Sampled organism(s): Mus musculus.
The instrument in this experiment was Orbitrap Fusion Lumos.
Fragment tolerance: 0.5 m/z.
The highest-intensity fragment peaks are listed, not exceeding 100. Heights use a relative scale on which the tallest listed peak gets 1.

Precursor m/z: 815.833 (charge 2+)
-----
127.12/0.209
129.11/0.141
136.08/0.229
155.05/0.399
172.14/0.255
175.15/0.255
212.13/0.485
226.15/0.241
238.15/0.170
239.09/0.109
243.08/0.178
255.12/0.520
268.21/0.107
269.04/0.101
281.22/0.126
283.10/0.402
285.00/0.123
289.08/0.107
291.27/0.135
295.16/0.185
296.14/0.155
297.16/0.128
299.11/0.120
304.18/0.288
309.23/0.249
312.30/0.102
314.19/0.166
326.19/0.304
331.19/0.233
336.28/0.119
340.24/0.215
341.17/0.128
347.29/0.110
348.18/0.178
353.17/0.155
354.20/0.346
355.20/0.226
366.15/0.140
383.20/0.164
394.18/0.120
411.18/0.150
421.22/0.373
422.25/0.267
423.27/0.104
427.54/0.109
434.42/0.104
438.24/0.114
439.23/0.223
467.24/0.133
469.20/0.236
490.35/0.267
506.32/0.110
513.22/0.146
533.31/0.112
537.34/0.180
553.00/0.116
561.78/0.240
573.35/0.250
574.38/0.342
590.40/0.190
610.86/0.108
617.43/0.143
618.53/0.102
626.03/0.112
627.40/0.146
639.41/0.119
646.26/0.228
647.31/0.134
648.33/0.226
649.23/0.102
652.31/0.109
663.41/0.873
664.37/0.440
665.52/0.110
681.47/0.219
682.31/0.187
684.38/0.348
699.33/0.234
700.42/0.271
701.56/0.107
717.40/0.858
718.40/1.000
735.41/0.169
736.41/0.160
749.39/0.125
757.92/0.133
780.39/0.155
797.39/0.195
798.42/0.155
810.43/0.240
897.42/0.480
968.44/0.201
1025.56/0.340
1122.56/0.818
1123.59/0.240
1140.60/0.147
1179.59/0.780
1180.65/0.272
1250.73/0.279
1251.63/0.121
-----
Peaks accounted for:
| m/z | ion |
|---|---|
| 127.12 | a2 |
| 155.05 | b2 |
| 175.15 | y1 |
| 212.13 | b3 |
| 255.12 | a4 |
| 283.10 | b4 |
| 304.18 | y2 |
| 326.19 | a5 |
| 336.28 | b5-H2O |
| 354.20 | b5 |
| 383.20 | a6 |
| 411.18 | b6 |
| 490.35 | y4 or b7-H2O |
| 537.34 | a8 |
| 610.86 | y12++ |
| 627.40 | y5 |
| 639.41 | y13++ |
| 684.38 | y6 |
| 780.39 | b11 |
| 810.43 | y8-H3PO4 |
| 897.42 | y9-H3PO4 |
| 968.44 | y10-H3PO4 |
| 1025.56 | y11-H3PO4 |
| 1122.56 | y12-H3PO4 |
| 1123.59 | y12-H3PO4 isotope |
| 1179.59 | y13-H3PO4 |
| 1180.65 | y13-H3PO4 isotope |
First choice: GPGAAGPGASGS(ph)GHGEER
Confidence: 85%
Other possibilities: GPGAAGPGAS(ph)GSGHGEER [10%]
Elemental formula: C61H96N23O28P; Theoretical neutral mass: 1629.6533 Da; Matched intensity: 36%; Bond coverage: 10 of 17; Precursor neutral mass: 1629.651 Da